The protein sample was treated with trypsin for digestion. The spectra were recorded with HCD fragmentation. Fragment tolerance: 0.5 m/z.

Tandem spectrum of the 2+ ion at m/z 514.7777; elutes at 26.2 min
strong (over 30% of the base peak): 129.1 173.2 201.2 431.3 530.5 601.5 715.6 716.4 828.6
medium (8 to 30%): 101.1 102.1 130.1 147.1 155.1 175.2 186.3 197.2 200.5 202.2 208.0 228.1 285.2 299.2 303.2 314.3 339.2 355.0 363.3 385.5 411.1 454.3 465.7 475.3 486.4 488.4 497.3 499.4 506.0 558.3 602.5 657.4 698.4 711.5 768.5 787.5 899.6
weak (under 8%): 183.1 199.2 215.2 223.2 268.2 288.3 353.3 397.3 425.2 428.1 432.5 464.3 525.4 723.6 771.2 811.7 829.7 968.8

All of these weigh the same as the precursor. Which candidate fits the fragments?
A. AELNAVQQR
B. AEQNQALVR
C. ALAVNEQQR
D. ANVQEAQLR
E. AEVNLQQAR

AELNAVQQR, option A.

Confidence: confident
Annotated peaks:
a(2): 173.2
y(1): 175.2
b(2)-H2O: 183.1
b(2): 201.2
y(2)-H2O: 285.2
y(2): 303.2
b(3): 314.3
b(4): 428.1
y(3): 431.3
b(5): 499.4
p-H2O^2: 506.0
y(4): 530.5
y(5): 601.5
y(5) iso1: 602.5
y(6)-NH3 or a(7): 698.4
y(6): 715.6
y(6) iso1: 716.4
y(7)-NH3: 811.7
y(7): 828.6
y(7) iso1: 829.7